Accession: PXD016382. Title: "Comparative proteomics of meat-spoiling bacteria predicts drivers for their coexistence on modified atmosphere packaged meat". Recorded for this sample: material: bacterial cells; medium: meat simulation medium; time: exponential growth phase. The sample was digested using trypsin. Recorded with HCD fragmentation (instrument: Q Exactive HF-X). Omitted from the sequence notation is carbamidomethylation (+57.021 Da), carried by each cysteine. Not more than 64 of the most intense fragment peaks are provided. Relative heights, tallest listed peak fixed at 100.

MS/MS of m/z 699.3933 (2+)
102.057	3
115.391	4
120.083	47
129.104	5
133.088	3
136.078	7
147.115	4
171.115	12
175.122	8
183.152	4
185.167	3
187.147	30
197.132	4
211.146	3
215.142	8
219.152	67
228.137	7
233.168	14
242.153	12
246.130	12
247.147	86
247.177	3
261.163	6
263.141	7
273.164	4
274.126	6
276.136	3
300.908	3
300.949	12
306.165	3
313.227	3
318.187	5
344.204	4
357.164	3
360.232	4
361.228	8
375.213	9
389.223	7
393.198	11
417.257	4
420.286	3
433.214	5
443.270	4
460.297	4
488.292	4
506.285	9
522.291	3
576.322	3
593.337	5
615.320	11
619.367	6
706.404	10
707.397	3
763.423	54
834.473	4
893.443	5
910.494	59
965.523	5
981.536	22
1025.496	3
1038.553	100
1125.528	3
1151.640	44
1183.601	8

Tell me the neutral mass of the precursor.
1396.772 Da, the result of (m/z minus 1.00728) times 2.

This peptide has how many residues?
Peptide length = 13 residues.

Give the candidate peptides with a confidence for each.
VFIGAFGSLLSMR
Probability correct: 99%

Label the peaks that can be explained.
imm. F (120.083), internal IG (171.115), y1 (175.122), a2 (219.152), internal FI-CO (233.168), internal IGA (242.153), b2 (247.147), internal FI (261.163), internal GAF (276.136), y2 (306.165), internal FIG (318.187), b3 (360.232), internal FIGA (389.223), y3 (393.198), b4 (417.257), a5 (460.297), b5 (488.292), y4 (506.285), y11²⁺ (576.322), y5 (619.367), y6 (706.404), y7 (763.423), y8 (910.494), y9 (981.536), y10 (1038.553), y11 (1151.640)

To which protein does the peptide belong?
Cell division protein FtsX (CKN69_00345, A0A5F0MY83, Carnobacterium divergens), residues 278 to 290; number of other genes with the same peptide: 1.

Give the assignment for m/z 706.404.
The peak at m/z 706.404 belongs to y6, i.e. the last 6 residues (SLLSMR), charge 1+.

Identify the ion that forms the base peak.
What appears at m/z 1038.553 is y10, namely the last 10 residues (GAFGSLLSMR), charge 1+.

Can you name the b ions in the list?
b2, b3, b4 and b5.